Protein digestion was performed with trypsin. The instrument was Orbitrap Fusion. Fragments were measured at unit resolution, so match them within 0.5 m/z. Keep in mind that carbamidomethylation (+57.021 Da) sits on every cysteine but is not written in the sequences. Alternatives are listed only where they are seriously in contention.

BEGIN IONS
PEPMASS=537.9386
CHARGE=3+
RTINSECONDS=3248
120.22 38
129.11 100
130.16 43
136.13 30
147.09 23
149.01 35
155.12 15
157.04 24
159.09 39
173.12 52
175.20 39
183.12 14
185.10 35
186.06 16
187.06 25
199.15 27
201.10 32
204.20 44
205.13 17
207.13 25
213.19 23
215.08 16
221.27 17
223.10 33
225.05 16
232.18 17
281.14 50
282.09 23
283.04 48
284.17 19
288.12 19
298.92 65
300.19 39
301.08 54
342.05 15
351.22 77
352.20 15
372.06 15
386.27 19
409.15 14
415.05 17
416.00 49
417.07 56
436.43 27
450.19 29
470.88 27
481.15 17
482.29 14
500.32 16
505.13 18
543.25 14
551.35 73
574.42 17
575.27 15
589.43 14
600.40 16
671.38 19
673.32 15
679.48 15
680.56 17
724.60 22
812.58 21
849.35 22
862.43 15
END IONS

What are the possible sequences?
AGEKLDGEGGFTVFGK - 99%

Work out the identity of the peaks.
immonium F (120.22); b2 (129.11); y1 (147.09); y2 (204.20); y3 (351.22); y3 isotope (352.20); b4 (386.27); y4 (450.19); y5 (551.35); b7 (671.38); y8 (812.58)

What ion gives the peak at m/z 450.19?
The ion y4 gives the peak at m/z 450.19; it corresponds to the last 4 residues (VFGK), charge 1+.

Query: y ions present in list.
y1, y2, y3, y4, y5 and y8.

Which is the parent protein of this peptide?
Dihydrodipicolinate reductase (MSMEG_0894, A0QQV9), residues 373 to 388.

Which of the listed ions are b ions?
b2, b4 and b7.